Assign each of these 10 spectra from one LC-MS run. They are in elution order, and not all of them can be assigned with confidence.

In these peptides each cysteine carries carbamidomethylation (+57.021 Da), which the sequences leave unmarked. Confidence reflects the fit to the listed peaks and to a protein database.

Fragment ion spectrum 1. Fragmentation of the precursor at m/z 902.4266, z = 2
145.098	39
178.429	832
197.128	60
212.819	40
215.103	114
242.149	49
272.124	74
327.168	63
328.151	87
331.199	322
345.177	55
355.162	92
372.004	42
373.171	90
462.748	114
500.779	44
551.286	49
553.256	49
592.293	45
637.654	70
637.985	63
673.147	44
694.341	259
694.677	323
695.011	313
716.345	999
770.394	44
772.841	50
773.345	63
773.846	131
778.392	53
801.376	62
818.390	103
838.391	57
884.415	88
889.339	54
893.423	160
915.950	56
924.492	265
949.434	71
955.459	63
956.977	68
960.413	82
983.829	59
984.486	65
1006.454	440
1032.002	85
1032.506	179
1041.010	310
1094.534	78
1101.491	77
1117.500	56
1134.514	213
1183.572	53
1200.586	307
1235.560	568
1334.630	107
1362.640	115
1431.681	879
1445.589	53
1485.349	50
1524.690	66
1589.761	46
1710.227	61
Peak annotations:
716.345: y13++
1431.681: y13+
1235.560: y11+
1006.454: y9+
331.199: y3+
1134.514: y10+
893.423: precursor-H2O++
215.103: b2+
1334.630: y12+
818.390: y7+
355.162: b4-H2O+
373.171: b4+
272.124: b3+
949.434: y8+
327.168: internal TQP
197.128: internal PV
838.391: b9-NH3+
345.177: a4+
551.286: b6-H2O+
1589.761: y15+
Candidate sequences:
1) VDGTPVTQGMET[Formyl]TQPSK: 0.45
2) VDGTPVTQGMETT[Formyl]QPSK: 0.45
3) something else: 0.10

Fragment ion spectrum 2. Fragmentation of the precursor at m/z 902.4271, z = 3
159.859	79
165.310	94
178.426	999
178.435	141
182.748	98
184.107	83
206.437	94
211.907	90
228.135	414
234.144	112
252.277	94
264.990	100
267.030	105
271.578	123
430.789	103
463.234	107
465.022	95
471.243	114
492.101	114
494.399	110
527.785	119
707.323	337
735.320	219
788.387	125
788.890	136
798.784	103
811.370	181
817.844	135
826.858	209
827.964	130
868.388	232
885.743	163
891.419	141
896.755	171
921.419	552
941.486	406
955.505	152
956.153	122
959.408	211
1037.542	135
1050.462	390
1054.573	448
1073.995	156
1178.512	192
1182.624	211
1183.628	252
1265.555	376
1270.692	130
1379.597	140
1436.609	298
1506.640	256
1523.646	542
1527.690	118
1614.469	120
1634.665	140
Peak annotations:
921.419: y8+
1523.646: y14+
1054.573: b9+
228.135: b2+
941.486: b8+
1050.462: y9+
1265.555: y11+
707.323: y6+
1436.609: y13+
1506.640: y14-NH3+
1183.628: b10+ iso1
1182.624: b10+
1178.512: y10+
896.755: precursor-NH3+++
1634.665: y15-NH3+
1379.597: y12+
817.844: y15-NH3++
1037.542: b9-NH3+
788.387: y7-H2O+
527.785: b9++
471.243: b8++
234.144: y2+
Candidate sequences:
1) VQWKVDNALQSGNSQES[Formyl]VTEQDSK: 0.60
2) VQWKVDNALQSGNSQESVT[Formyl]EQDSK: 0.20
3) something else: 0.20

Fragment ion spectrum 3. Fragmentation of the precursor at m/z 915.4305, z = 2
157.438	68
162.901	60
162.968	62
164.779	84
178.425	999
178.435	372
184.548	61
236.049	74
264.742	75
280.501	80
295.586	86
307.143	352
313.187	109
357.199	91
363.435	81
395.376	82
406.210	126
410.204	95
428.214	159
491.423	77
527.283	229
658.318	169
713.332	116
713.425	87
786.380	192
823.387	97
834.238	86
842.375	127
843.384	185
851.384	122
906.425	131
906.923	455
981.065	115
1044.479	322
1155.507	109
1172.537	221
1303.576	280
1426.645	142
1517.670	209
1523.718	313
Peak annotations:
906.923: precursor-NH3++
307.143: y2+
1044.479: y9+
1523.718: b14+
1303.576: y11+
527.283: b5+
1172.537: y10+
1517.670: y13+
786.380: b7+
658.318: b6+
428.214: b4+
906.425: precursor-H2O++
842.375: b15++
406.210: y3+
1155.507: y10-NH3+
313.187: b3+
823.387: y14++
410.204: b4-H2O+
Candidate sequences:
1) PSKDVMQGTDEHVVCK: 0.99
Chemical formula: C75H124N22O27S2
Bond coverage: 9 of 15
Peptide ends: one end was not made by the enzyme
Residues whose order the peaks leave open: P1-S2, G8-V13

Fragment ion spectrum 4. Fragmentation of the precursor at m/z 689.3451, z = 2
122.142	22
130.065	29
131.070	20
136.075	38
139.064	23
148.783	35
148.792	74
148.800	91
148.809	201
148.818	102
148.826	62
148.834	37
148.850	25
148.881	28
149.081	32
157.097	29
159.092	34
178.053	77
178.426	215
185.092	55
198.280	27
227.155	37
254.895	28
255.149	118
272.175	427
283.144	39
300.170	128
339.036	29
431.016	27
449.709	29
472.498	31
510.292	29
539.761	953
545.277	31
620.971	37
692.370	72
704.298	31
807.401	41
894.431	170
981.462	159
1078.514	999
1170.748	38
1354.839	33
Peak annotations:
1078.514: y10+
539.761: y10++
272.175: a2+
894.431: y8+
981.462: y9+
300.170: b2+
692.370: y6+
185.092: internal PS
807.401: y7+
136.075: imm. Y
159.092: imm. W
157.097: internal PS-CO
Candidate sequences:
1) WLPSSS[Formyl]PVTGYR: 0.40
2) something else: 0.60

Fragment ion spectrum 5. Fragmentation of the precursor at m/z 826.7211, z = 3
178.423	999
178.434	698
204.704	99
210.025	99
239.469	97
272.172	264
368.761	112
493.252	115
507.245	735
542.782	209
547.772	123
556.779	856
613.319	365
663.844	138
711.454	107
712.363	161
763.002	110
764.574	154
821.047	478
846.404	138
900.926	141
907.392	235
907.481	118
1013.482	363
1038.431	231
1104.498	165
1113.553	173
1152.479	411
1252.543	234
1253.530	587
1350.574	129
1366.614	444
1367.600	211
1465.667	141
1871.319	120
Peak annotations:
556.779: b9++
507.245: b8++
1253.530: y10+
821.047: precursor-NH3+++
1366.614: y11+
1152.479: y9+
613.319: b10++
1013.482: b8+
272.172: y2+
907.392: y7+
1038.431: y8+
1465.667: y12+
900.926: b15++
663.844: b11++
547.772: b9-H2O++
Candidate sequences:
1) DQTIRFDHVITNMNN[Deamidated]NYEPR: 0.55
2) DQTIRFDHVITNMN[Deamidated]NNYEPR: 0.30
3) DQTIRFDHVITNMNNN[Deamidated]YEPR: 0.05

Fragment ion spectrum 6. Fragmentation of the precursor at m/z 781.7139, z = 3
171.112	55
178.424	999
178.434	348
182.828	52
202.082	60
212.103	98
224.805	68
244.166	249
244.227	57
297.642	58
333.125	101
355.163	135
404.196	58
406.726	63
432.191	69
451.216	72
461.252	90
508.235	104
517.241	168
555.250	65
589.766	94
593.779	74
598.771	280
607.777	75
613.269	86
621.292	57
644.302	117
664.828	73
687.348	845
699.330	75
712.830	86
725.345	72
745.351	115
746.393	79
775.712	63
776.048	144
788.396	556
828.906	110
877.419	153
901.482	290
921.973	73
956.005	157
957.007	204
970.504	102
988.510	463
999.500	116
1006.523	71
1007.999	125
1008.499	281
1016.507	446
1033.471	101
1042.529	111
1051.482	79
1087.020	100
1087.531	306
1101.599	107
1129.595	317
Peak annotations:
687.348: y5+
788.396: y6+
1016.507: y8+
1129.595: y9+
901.482: y7+
598.771: b11-H2O++
517.241: b10-H2O++
877.419: b8+
776.048: precursor-H2O+++ iso1
355.163: internal PEQ
828.906: b15++
1033.471: b10-H2O+
461.252: y3+
712.830: b13-H2O++
1051.482: b10+
607.777: b11++
725.345: y12-NH3++
555.250: b5-NH3+
775.712: precursor-H2O+++
202.082: internal SN
Candidate sequences:
1) QSNNKYAASSYLS[Formyl]LTPEQWK: 0.35
2) something else: 0.65

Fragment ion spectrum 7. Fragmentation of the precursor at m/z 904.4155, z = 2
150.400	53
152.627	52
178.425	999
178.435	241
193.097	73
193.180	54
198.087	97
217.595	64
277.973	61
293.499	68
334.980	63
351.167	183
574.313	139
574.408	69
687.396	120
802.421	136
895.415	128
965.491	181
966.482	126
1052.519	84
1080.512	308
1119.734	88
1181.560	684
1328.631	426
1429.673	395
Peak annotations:
1181.560: y9+
1328.631: y10+
1429.673: y11+
1080.512: y8+
965.491: y7+
574.313: y4+
802.421: y6+
895.415: precursor-H2O++
687.396: y5+
198.087: b3-H2O+
Candidate sequences:
1) ASGYTFTS[Formyl]YDINWVR: 0.75
2) ASGYTFT[Formyl]SYDINWVR: 0.10

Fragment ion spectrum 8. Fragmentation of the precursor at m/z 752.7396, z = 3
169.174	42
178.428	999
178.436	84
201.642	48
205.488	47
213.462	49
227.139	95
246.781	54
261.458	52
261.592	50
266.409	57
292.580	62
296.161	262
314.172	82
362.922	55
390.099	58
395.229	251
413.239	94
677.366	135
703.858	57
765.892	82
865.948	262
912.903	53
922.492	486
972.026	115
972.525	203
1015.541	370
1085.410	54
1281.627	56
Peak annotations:
922.492: y15++
1015.541: y17++
296.161: b3-H2O+
865.948: y14++
395.229: b4-H2O+
972.525: y16++ iso1
677.366: y17+++
972.026: y16++
227.139: b2+
413.239: b4+
765.892: y12++
314.172: b3+
Candidate sequences:
1) [Formyl]-VVSVLTVLHQDWLNGKEYK: 0.35
2) something else: 0.65

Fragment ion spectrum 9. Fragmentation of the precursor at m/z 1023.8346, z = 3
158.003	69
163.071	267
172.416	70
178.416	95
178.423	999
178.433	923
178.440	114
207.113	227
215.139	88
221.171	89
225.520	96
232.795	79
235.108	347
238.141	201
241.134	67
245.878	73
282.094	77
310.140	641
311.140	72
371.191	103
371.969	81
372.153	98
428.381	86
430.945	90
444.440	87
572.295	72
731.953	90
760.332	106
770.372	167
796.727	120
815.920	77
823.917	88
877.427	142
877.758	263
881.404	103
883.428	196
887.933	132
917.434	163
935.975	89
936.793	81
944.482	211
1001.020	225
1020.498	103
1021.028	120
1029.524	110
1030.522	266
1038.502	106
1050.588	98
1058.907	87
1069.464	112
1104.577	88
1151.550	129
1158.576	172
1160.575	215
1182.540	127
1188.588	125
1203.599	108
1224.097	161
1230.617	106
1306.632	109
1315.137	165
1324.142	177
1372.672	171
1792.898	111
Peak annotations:
310.140: y3+
163.071: y2+
1030.522: b9+
1001.020: b18++
944.482: b17++
1324.142: b25++
1158.576: b10+
770.372: b7+
1315.137: b25-H2O++
917.434: b8+
887.933: b16++
1182.540: y12+
1021.028: b19-NH3++
1069.464: y11+
1029.524: b19++
371.191: b3+
881.404: y9+
1020.498: y20++
372.153: internal EGAN
935.975: b17-NH3++
215.139: a2+
Candidate sequences:
1) LEQGENVFLQATDKNSLLGMEGANSIFSG: 0.90
Chemical formula: C132H209N35O47S
Bond coverage: 13 of 28
Peptide ends: one end was not made by the enzyme
Residues whose order the peaks leave open: L1-Q3, G4-V7, A11-S16, E21-S25, S28-G29

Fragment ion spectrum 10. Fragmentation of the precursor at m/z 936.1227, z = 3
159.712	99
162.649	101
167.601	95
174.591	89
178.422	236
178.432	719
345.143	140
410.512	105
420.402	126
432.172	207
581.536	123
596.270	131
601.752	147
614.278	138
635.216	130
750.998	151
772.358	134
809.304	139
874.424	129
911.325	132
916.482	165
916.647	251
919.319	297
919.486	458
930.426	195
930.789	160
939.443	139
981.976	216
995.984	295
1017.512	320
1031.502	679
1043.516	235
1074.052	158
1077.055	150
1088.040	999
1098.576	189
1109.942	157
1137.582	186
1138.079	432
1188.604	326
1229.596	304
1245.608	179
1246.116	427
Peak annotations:
1088.040: y19++
1031.502: y18++
1138.079: y20++ iso1
1246.116: y22++ iso1
1229.596: y10+
995.984: y17++
1043.516: y9+
432.172: b4+
930.426: y8+
1137.582: y20++
1245.608: y22++
345.143: internal TQD
939.443: y16++
614.278: b6-H2O+
772.358: y6+
Candidate sequences:
1) STQDTVIALDALS[Formyl]AYWIASHTTEER: 0.35
2) something else: 0.65

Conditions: The sample analysed here came from Homo sapiens. Immunoprecipitated proteins in 2 M urea, reduced with DTT, alkylated with iodoacetamide, digested with LysC then trypsin, C18 desalted. Label-free nanoLC 80 min gradient on Orbitrap Fusion Lumos. Sample details: material: synovial fluid, immunoprecipitated; clinical group: rheumatoid arthritis. The digest was prepared with trypsin. Fragmentation by HCD; spectra measured on Orbitrap Fusion Lumos.